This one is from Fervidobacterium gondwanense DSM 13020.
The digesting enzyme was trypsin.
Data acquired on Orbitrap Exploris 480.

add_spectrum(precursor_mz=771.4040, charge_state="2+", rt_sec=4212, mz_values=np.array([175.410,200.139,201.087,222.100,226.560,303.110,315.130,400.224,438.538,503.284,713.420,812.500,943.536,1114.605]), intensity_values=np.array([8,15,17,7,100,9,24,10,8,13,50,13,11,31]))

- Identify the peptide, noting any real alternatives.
  AENIGNMVPLNIEK, 99%

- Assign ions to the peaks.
  503.284 (y4); 713.420 (y6); 812.500 (y7); 943.536 (y8); 1114.605 (y10); 201.087 (b2); 315.130 (b3)

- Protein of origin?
  Iron complex transport system substrate-binding protein (SAMN02745226_00673, A0A1M7SAG2), residues 76 to 89.

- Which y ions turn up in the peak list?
  y4, y6, y7, y8 and y10.